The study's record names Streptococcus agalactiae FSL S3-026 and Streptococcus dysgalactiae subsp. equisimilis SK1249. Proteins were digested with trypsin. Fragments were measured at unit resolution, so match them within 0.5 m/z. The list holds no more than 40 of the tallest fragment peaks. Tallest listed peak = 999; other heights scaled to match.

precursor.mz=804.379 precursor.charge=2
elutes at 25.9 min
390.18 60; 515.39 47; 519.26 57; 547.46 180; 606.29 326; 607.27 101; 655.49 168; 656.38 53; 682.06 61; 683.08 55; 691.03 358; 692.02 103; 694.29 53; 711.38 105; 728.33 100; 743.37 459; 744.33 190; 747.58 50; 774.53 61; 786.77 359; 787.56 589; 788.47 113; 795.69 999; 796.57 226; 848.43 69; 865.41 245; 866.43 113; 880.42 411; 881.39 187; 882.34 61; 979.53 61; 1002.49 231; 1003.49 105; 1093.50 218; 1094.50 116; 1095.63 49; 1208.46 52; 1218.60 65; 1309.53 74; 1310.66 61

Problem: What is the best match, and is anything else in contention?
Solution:
* NLATDNVHHSENTR, probability 0.99

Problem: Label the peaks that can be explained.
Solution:
795.69 precursor-18(2+)
743.37 y6
880.42 y7
691.03 y12(2+)
606.29 y5
865.41 b8
1002.49 b9
1093.50 y9
744.33 y6 iso1
881.39 y7 iso1
547.46 y9(2+)
655.49 y11(2+)
1094.50 y9 iso1
866.43 b8 iso1
711.38 b7-17
1003.49 b9 iso1
607.27 y5 iso1
728.33 b7
1309.53 y11
848.43 b8-17
1218.60 b11
1310.66 y11 iso1
979.53 y8
390.18 y3
519.26 y4
1208.46 y10
747.58 y13(2+)
515.39 b5

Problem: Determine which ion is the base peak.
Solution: The ion precursor-18(2+) gives the peak at m/z 795.69; it corresponds to the whole peptide after loss of water.

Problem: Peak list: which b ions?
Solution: b5, b7, b8, b9 and b11.

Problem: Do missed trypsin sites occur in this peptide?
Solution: Missed sites: 0.

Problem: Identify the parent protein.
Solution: Matrixin (NCTC8184_01257, A0AB38VM93, Streptococcus agalactiae), residues 80 to 93; the same sequence is also encoded elsewhere (other genes: 6).